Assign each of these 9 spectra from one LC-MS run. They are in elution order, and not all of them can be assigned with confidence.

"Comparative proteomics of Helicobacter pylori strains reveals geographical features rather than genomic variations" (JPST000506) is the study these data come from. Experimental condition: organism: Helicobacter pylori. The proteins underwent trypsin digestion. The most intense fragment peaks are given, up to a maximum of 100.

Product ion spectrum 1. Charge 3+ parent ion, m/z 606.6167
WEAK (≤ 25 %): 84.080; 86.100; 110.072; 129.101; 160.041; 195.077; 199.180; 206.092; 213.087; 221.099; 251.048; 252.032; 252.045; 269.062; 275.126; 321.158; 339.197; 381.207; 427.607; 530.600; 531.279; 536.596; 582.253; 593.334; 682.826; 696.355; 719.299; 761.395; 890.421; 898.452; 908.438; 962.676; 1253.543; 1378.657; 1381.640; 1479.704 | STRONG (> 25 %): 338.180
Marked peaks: no ion series assigned
Sequence: no reliable match

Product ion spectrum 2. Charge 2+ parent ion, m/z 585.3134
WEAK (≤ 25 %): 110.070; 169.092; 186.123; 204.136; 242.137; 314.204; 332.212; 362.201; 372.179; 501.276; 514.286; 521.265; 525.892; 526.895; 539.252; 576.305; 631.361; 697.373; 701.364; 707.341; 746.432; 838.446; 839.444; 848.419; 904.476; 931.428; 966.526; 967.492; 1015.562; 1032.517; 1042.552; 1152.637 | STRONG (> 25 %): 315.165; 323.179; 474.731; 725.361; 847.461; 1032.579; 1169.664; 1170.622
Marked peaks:
204.136: y2 +GK
847.461: y8
1032.579: y9 +K(+57.02)
323.179: b2 +HK(+57.02)
539.252: b4 +TD
725.361: b6 +SV
838.446: b7 +I
186.123: y2-H2O
315.165: y3-NH3
1015.562: y9-NH3
707.341: b6-H2O
576.305: parent-H2O++
110.070: immonium H
839.444: b7 isotope
Sequence: HK(+57.02)TDSVIQGK
Conf.: 0.55
Close rivals: (+57.02)-HKTDSVIQGK (0.05); H(+57.02)KTDSVIQGK (0.05); something else (0.35)

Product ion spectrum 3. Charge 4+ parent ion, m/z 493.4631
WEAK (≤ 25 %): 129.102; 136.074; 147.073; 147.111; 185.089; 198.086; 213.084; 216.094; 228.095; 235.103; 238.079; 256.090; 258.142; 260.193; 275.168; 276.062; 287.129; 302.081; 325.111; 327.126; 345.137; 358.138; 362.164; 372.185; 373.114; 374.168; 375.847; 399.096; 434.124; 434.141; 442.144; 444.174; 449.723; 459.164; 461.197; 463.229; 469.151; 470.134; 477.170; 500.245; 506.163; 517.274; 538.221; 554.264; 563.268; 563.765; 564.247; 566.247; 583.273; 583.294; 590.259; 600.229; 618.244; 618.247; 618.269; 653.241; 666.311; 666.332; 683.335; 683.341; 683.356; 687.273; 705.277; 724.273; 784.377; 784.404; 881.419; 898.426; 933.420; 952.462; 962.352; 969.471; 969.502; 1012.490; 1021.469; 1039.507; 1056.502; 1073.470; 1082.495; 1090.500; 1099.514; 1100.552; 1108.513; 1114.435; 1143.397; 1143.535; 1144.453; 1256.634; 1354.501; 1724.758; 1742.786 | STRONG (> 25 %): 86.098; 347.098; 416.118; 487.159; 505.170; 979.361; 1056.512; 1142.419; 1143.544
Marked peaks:
147.111: y1 +K
275.168: y2 +Q
517.274: y4 +QN
276.062: b2 +C(+57.02)D
347.098: b3 +A
434.124: b4 +S
505.170: b5 +A
618.247: b6 +I
705.277: b7 +S
129.102: y1-H2O
258.142: y2-NH3
372.185: y3-NH3
500.245: y4-NH3
416.118: b4-H2O
487.159: b5-H2O
600.229: b6-H2O
687.273: b7-H2O
477.170: a5
345.137: internal DASA
86.098: immonium L/I
Sequence: C(+57.02)DASAISSANMM(+15.99)TPQNQK at M+1
Conf.: 0.60
Close rivals: C(+57.02)DASAISSANM(+15.99)MTPQNQK at M+1 (0.40)
Taxon: Helicobacter pylori

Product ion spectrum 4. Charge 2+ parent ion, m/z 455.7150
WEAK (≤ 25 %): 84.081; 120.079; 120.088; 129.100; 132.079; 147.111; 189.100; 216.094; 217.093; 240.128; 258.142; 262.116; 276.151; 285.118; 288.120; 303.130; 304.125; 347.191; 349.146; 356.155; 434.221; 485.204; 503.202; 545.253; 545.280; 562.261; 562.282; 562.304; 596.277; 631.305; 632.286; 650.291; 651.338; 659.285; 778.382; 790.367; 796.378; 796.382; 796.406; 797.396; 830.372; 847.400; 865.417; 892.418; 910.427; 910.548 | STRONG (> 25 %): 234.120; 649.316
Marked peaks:
147.111: y1 +K
276.151: y2 +E
347.191: y3 +A
434.221: y4 +S
562.282: y5 +Q
649.316: y6 +S
796.382: y7 +F
262.116: b2 +(+57.02)-GF
349.146: b3 +S
129.100: y1-H2O
258.142: y2-H2O
545.253: y5-NH3
631.305: y6-H2O
632.286: y6-NH3
778.382: y7-H2O
234.120: a2
285.118: internal SQS-H2O
303.130: internal SQS
84.081: immonium K-NH3
120.079: immonium F
Sequence: (+57.02)-GFSQSAEK
Conf.: 0.85
Close rivals: something else (0.15)
Precursor error: -4.1 ppm; Explained intensity: 73%; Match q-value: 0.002; Residues the ladder does not order: none

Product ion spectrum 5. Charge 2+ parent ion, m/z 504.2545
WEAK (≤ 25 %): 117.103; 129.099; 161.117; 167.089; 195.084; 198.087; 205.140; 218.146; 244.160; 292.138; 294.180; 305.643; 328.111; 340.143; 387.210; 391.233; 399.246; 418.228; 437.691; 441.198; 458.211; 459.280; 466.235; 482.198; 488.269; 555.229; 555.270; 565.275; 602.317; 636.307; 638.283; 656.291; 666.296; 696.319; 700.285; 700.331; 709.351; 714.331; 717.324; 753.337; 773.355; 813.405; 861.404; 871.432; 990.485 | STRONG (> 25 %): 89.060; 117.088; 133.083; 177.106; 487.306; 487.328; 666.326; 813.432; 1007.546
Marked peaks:
294.180: y2 +FK
466.235: y4 +GD
813.432: y7 +PIH
195.084: b1 +(+57.02)-H
292.138: b2 +P
714.331: b6
861.404: b7 +F
387.210: b3-H2O
696.319: b6-H2O
Sequence: (+57.02)-HPIHGDFK
Conf.: 0.20
Close rivals: H(+57.02)PIHGDFK (0.20); something else (0.60)

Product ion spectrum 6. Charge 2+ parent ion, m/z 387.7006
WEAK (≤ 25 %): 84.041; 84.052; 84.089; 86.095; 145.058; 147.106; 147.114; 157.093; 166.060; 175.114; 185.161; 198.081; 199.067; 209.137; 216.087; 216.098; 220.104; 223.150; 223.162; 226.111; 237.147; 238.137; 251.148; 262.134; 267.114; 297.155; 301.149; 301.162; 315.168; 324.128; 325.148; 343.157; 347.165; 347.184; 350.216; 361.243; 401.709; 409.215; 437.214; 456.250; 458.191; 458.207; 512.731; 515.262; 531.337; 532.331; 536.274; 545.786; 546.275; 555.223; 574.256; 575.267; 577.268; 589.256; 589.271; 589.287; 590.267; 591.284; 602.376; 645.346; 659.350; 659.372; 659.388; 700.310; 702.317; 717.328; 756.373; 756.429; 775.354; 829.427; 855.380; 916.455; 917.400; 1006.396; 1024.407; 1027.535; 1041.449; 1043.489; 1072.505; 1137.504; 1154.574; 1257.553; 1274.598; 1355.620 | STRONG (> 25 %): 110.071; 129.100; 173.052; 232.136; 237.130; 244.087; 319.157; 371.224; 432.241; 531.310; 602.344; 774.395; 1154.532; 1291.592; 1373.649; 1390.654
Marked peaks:
147.114: y1 +K
319.157: y2 +D(+57.02)
432.241: y3 +L
531.310: y4 +V
645.346: y6 +GG
244.087: b3 +EGG
343.157: b4 +V
456.250: b5 +L
129.100: y1-H2O
301.149: y2-H2O
325.148: b4-H2O
216.098: a3
774.395: parent
86.095: immonium L/I
Sequence: EGGVLD(+57.02)K
Conf.: 0.90
Close rivals: n/a
Precursor error: -6.8 ppm; Explained intensity: 30%; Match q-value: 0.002; Taxon: Helicobacter pylori; Residues the ladder does not order: none

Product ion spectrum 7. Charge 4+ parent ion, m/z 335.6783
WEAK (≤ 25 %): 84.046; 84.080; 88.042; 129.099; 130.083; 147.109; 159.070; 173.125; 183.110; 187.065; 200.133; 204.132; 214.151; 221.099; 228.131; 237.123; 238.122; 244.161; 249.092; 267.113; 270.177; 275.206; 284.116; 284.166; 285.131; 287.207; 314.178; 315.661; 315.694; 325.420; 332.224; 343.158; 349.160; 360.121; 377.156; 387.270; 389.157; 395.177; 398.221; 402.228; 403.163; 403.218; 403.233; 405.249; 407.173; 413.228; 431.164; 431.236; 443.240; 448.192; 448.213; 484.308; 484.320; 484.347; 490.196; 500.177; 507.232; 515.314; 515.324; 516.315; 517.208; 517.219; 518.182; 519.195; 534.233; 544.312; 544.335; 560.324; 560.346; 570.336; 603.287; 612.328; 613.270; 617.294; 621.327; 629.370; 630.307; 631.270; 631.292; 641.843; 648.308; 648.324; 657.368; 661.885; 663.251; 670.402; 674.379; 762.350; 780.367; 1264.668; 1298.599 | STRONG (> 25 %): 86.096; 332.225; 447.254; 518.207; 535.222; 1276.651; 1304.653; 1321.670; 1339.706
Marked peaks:
332.225: y2 +K(+57.02)K
447.254: y3 +D
560.346: y4 +L
674.379: y5 +N
780.367: b7
130.083: y1-NH3
657.368: y5-NH3
377.156: b3-H2O
448.192: b4-H2O
535.222: b5-H2O
648.308: b6-H2O
762.350: b7-H2O
343.158: internal NLD
84.080: immonium K-NH3
86.096: immonium L/I
Sequence: EQHASLNLDK(+57.02)K
Conf.: 0.25
Close rivals: EQHASLNLD(+57.02)KK (0.10); something else (0.65)

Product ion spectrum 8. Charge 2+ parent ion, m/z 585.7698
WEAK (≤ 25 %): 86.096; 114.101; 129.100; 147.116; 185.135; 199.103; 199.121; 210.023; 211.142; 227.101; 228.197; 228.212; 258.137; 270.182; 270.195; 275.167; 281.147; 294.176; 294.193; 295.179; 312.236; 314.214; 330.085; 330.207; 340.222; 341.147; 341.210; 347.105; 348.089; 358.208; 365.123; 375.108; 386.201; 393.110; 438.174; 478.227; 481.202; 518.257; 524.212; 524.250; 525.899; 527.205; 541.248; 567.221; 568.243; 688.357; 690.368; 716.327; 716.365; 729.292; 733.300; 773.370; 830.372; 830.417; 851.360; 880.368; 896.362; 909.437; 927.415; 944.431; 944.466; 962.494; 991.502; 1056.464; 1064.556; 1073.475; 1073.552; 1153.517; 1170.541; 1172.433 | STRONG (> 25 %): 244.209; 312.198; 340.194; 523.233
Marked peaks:
275.167: y2 +QK
518.257: y4 +NE
716.365: y6 +PT
773.370: y7 +G
944.431: y9 +NG
1073.475: y10 +E
227.101: b2 +PE
341.147: b3 +N
896.362: b9
129.100: y1-H2O
386.201: y3-H2O
927.415: y9-NH3
1056.464: y10-NH3
199.103: a2
Sequence: PENGGPTNEQK
Conf.: 0.85
Close rivals: something else (0.15)
Precursor error: -5.3 ppm; Explained intensity: 10%; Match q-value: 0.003; Taxon: Helicobacter pylori; Residues the ladder does not order: P6-T7, N8-E9, Q10-K11

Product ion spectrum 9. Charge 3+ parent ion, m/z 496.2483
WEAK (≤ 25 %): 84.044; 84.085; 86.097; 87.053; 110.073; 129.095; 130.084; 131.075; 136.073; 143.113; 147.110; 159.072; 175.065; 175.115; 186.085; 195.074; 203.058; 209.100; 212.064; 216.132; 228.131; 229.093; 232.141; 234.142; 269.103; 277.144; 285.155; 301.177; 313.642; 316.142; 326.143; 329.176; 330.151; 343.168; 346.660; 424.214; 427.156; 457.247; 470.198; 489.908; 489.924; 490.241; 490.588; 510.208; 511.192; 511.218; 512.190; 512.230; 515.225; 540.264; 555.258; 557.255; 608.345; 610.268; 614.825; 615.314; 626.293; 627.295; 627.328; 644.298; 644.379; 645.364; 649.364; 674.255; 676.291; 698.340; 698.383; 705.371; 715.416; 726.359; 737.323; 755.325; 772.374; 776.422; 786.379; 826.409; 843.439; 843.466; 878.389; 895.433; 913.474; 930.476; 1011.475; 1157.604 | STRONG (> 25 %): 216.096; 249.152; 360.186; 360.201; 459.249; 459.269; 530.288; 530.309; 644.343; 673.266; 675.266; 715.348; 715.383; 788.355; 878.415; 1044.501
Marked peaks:
232.141: y2 +GR
360.201: y3 +Q
459.269: y4 +V
530.309: y5 +A
644.343: y6 +N
715.383: y7 +A
843.439: y8 +Q
1044.501: y10 +SN
216.096: b3 +SAG
329.176: b4 +I
644.298: b7 +NSN
343.168: y3-NH3
627.328: y6-NH3
826.409: y8-NH3
626.293: b7-H2O
755.325: b8-NH3
490.241: parent-H2O+++
285.155: internal GIN
84.044: immonium Q-NH3
86.097: immonium L/I
87.053: immonium N
Sequence: SAGINSNQANAVQGR
Conf.: 0.99
Close rivals: n/a
Precursor error: -3.6 ppm; Explained intensity: 31%; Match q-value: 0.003; Residues the ladder does not order: S1-G3, S6-N7, G14-R15